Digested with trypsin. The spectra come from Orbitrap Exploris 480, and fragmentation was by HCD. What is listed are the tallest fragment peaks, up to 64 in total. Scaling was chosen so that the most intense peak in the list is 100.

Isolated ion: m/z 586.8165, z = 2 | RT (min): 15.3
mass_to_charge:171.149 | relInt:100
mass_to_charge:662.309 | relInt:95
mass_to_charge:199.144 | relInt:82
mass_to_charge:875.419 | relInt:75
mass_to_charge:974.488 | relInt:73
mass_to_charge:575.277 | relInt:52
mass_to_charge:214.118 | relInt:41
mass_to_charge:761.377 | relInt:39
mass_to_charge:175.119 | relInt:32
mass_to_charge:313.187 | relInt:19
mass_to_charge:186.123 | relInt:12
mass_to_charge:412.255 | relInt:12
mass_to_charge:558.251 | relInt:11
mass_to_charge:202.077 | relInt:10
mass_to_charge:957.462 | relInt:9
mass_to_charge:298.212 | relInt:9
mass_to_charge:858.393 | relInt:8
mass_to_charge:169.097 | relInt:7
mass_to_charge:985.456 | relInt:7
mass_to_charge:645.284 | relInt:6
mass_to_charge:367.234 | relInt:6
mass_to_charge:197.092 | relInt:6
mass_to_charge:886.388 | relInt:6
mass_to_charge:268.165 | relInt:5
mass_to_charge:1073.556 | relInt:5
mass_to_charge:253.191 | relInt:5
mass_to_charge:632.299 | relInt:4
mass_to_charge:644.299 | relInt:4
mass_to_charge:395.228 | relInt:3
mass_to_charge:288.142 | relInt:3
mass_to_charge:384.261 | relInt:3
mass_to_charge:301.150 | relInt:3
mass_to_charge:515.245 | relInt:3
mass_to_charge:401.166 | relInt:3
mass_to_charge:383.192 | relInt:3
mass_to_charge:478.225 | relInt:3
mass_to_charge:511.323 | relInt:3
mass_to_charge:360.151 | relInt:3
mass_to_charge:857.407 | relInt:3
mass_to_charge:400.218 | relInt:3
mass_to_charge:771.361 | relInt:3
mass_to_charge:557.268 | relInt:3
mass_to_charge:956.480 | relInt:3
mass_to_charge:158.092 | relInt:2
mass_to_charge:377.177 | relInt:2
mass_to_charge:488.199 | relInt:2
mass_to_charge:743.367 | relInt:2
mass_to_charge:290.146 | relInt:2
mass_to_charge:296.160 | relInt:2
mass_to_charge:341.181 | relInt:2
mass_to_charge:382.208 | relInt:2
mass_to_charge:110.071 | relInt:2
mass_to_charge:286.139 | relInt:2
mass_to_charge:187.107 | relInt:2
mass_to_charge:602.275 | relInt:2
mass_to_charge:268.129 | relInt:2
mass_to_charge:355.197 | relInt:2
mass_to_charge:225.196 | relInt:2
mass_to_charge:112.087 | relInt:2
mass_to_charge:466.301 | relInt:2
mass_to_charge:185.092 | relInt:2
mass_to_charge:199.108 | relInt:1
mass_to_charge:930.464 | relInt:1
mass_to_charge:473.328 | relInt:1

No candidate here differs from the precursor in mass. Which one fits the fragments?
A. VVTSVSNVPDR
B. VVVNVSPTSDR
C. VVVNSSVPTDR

The answer is VVVNVSPTSDR, option B.

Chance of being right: 0.99
Peaks accounted for: 112.087 = imm(R-NH3) | 158.092 = y1-NH3 | 169.097 = internal-VS-H2O | 171.149 = a2 | 175.119 = y1 | 185.092 = internal-SP | 186.123 = internal-VN-CO | 187.107 = internal-VS | 199.108 = internal-PT | 199.144 = b2 | 214.118 = internal-VN | 268.129 = internal-SPT-H2O | 286.139 = internal-SPT | 288.142 = y5++ | 290.146 = y2 | 298.212 = b3 | 301.150 = internal-NVS | 313.187 = internal-VVN | 360.151 = y3-NH3 | 377.177 = y3 | 384.261 = a4 | 395.228 = b4-NH3 | 400.218 = internal-VNVS | 401.166 = internal-PTSD | 412.255 = b4 | 478.225 = y4 | 511.323 = b5 | 557.268 = y5-H2O | 558.251 = y5-NH3 | 575.277 = y5 | 644.299 = y6-H2O | 645.284 = y6-NH3 | 662.309 = y6 | 743.367 = y7-H2O | 761.377 = y7 | 857.407 = y8-H2O | 858.393 = y8-NH3 | 875.419 = y8 | 956.480 = y9-H2O | 957.462 = y9-NH3 | 974.488 = y9 | 1073.556 = y10